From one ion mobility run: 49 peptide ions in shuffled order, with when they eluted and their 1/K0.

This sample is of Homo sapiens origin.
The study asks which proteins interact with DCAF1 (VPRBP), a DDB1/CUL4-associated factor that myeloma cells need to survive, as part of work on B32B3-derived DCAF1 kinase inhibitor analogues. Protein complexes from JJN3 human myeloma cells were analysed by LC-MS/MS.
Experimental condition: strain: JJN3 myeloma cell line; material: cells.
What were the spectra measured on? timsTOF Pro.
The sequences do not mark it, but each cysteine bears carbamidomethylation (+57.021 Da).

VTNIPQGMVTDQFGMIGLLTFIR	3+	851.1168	117.1	1.065
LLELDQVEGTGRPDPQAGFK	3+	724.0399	79.3	0.864
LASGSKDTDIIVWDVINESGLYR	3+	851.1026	107.0	0.940
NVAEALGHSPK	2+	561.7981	35.5	0.911
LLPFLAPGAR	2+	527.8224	85.0	0.862
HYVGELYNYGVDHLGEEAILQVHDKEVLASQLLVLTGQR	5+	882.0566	109.2	1.048
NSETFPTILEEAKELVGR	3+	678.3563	104.8	0.866
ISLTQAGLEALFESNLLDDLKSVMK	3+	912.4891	118.6	1.050
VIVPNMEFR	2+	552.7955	75.3	0.886
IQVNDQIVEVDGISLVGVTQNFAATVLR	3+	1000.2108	117.0	1.050
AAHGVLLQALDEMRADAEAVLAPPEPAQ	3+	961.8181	113.0	1.045
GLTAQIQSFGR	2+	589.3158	67.3	0.888
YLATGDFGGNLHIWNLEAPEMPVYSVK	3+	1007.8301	106.4	1.012
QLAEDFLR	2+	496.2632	68.2	0.861
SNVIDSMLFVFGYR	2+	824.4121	114.1	1.046
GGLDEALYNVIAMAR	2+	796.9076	109.3	1.052
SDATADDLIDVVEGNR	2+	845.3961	92.1	1.038
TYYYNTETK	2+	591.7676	38.2	0.916
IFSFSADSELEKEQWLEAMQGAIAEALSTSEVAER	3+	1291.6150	117.6	1.190
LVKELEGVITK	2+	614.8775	64.4	0.927
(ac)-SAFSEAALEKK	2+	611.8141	60.3	0.925
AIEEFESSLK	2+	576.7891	62.5	0.868
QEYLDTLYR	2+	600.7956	68.7	0.911
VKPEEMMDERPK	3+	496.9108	40.4	0.757
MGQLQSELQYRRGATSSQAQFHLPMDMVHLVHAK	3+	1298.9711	113.1	1.244
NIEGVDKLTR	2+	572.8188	43.7	0.894
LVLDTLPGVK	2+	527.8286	78.6	0.840
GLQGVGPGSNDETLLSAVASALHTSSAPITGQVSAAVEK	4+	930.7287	109.7	1.066
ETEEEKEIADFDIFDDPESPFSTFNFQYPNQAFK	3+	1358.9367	113.5	1.155
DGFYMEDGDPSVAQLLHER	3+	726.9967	95.4	0.978
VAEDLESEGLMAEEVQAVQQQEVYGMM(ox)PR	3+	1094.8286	103.9	1.058
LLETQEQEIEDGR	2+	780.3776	59.4	1.019
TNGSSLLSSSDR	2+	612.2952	47.5	0.903
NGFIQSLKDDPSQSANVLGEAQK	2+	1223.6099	79.7	1.314
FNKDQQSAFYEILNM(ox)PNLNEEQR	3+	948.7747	90.1	0.957
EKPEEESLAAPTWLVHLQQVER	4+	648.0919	91.9	0.910
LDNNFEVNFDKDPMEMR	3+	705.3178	87.7	0.864
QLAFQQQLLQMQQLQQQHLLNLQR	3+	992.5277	101.1	1.053
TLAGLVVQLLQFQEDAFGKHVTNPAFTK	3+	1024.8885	114.4	1.140
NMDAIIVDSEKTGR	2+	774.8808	57.7	1.054
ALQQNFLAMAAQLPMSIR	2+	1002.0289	109.9	1.178
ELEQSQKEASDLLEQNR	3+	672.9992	60.4	0.920
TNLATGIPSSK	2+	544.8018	44.7	0.846
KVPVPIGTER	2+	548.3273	41.1	0.847
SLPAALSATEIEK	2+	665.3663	71.7	0.940
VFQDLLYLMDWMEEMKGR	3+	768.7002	115.8	0.968
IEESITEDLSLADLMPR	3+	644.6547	107.0	0.926
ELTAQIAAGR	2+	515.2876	46.1	0.819
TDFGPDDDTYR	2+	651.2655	51.7	0.907